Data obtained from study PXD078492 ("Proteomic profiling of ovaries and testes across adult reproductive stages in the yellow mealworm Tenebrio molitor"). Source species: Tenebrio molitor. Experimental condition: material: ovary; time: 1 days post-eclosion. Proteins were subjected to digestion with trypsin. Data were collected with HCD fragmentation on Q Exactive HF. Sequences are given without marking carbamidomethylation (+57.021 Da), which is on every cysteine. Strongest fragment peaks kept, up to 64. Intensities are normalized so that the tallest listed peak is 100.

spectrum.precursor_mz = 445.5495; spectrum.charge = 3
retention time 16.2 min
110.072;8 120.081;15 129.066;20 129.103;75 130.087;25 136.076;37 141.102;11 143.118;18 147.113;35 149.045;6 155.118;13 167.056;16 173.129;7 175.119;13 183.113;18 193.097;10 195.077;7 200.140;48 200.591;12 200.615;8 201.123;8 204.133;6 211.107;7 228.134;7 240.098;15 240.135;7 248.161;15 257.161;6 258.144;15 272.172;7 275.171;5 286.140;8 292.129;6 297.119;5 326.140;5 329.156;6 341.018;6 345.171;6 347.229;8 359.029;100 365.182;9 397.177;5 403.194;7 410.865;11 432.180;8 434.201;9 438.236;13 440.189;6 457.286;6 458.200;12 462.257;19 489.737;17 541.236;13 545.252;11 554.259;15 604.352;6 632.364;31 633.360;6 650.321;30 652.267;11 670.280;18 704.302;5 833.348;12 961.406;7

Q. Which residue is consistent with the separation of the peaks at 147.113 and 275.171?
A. The step is 128.058; glutamine (Q) has residue mass 128.059 and matches it.

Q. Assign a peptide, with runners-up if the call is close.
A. NLEGRDPDYQK
Reliability: 99%

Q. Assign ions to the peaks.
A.
* 147.113 = y1
* 275.171 = y2
* 438.236 = y3
* 650.321 = y5
* 489.737 = y8++
* 554.259 = y9++
* 228.134 = b2
* 129.103 = y1-H2O
* 130.087 = y1-NH3
* 257.161 = y2-H2O
* 258.144 = y2-NH3
* 545.252 = y9-H2O++
* 211.107 = b2-NH3
* 397.177 = b4-NH3
* 200.140 = a2
* 329.156 = internal GRD
* 458.200 = internal EGRD
* 136.076 = immonium Y